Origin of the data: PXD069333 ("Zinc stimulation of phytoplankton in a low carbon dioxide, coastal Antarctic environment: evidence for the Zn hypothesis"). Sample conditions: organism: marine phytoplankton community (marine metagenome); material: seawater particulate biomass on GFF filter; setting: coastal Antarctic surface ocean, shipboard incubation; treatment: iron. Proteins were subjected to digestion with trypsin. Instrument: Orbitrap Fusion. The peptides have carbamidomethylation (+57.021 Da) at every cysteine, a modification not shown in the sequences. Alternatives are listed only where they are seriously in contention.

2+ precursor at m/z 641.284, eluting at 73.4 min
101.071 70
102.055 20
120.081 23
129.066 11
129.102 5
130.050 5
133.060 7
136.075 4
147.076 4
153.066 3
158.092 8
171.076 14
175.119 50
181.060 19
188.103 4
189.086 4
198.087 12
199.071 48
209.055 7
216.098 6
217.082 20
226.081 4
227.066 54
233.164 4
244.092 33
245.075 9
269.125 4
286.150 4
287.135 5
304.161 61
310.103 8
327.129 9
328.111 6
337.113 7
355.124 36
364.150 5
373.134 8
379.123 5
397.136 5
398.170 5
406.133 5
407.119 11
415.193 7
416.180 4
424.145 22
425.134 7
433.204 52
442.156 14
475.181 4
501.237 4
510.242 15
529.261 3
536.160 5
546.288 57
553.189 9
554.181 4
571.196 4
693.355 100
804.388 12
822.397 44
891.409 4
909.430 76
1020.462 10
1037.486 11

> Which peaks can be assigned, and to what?
175.119 = y1 +R, 304.161 = y2 +E, 433.204 = y3 +E, 546.288 = y4 +L, 693.355 = y5 +F, 822.397 = y6 +E, 909.430 = y7 +S, 1037.486 = y8 +Q, 245.075 = b2 +ED, 373.134 = b3 +Q, 158.092 = y1-NH3, 286.150 = y2-H2O, 287.135 = y2-NH3, 415.193 = y3-H2O, 416.180 = y3-NH3, 529.261 = y4-NH3, 804.388 = y6-H2O, 1020.462 = y8-NH3, 510.242 = y8-H2O^2+, 227.066 = b2-H2O, 355.124 = b3-H2O, 442.156 = b4-H2O, 571.196 = b5-H2O, 102.055 = a1, 217.082 = a2, 188.103 = int QS-CO, 198.087 = int QS-H2O, 216.098 = int QS, 244.092 = int DQ, 364.150 = int SEF, 101.071 = imm. Q, 120.081 = imm. F

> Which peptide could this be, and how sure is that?
EDQSEFLEER
Confidence in the match: 0.99

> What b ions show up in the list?
b2 and b3.

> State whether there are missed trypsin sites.
No missed cleavages.

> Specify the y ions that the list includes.
y1, y2, y3, y4, y5, y6, y7 and y8.